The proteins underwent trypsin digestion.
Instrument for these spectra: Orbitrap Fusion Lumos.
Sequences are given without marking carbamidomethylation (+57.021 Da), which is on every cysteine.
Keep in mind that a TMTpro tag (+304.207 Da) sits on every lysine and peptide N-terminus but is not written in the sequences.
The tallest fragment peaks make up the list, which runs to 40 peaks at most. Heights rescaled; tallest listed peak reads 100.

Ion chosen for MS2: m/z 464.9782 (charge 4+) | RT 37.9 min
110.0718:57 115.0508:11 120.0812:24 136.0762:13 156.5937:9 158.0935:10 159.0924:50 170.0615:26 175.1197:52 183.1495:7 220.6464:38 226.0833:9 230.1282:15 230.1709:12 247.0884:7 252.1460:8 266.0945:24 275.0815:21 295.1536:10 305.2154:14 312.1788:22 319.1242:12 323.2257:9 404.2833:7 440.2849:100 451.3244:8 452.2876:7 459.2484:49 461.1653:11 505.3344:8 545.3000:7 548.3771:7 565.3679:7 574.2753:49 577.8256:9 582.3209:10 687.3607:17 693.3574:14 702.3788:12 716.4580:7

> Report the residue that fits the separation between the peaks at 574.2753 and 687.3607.
The match is leucine or isoleucine (L/I): gap 113.0854, residue mass 113.0841.

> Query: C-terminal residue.
Arginine, i.e. R.

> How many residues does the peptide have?
11 residues in total.

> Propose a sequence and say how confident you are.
{"NCWQNYLDFHR": 0.99}

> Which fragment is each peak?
[(110.0718, "immonium H"), (120.0812, "immonium F"), (136.0762, "immonium Y"), (156.5937, "y2(2+)"), (158.0935, "y1-NH3"), (159.0924, "immonium W"), (175.1197, "y1"), (230.1282, "y3(2+)"), (295.1536, "y2-NH3"), (305.2154, "tag ion"), (312.1788, "y2"), (459.2484, "y3"), (574.2753, "y4"), (687.3607, "y5")]

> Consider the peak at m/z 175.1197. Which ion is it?
The annotation at m/z 175.1197 is y1, which stands for the last residue (R), charge 1+.